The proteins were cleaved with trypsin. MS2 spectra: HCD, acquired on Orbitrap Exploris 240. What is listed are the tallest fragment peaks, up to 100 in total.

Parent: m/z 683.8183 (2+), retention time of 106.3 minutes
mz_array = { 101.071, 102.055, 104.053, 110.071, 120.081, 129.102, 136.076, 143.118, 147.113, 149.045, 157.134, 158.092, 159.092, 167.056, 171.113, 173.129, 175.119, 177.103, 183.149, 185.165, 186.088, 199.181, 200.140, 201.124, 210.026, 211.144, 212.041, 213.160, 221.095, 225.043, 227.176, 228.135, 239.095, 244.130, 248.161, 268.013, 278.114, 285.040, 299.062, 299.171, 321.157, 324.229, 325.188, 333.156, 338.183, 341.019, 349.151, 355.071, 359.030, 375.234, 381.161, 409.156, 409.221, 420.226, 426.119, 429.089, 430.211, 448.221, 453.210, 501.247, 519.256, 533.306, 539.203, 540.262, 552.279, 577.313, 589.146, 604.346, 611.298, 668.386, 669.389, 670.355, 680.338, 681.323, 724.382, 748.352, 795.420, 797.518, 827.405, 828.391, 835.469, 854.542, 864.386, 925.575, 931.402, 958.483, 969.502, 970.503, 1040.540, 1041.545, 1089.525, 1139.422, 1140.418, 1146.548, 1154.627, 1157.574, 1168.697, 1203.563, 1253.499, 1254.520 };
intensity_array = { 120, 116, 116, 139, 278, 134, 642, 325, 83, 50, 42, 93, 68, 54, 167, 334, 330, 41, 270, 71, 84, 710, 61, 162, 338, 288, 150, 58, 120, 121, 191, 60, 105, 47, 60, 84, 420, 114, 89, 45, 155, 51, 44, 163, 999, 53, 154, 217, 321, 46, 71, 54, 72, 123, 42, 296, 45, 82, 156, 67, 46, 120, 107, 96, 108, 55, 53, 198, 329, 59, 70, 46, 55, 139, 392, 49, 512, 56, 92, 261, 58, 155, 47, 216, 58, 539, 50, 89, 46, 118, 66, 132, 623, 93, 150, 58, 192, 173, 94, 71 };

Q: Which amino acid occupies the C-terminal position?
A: R = arginine.

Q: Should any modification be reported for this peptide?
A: None to report.

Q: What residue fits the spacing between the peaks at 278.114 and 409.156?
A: The two peaks differ by 131.042; this matches methionine (M), residue mass 131.040.

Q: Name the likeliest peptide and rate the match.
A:
- YGGMYALAMAYR (0.99)

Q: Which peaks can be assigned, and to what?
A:
| m/z | ion |
|---|---|
| 104.053 | imm. M |
| 136.076 | imm. Y |
| 158.092 | y1-NH3 |
| 175.119 | y1 |
| 221.095 | b2 |
| 278.114 | b3 |
| 321.157 | y2-NH3 |
| 338.183 | y2 |
| 381.161 | a4 |
| 409.156 | b4 |
| 409.221 | y3 |
| 540.262 | y4 |
| 611.298 | y5 |
| 724.382 | y6 |
| 795.420 | y7 |
| 958.483 | y8 |
| 1089.525 | y9 |
| 1146.548 | y10 |
| 1203.563 | y11 |

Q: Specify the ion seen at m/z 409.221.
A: m/z 409.221 is identified as y3, representing the last 3 residues (AYR), charge 1+.

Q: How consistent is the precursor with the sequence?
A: Using the theoretical m/z of 683.8178, one obtains an error of +0.8 ppm.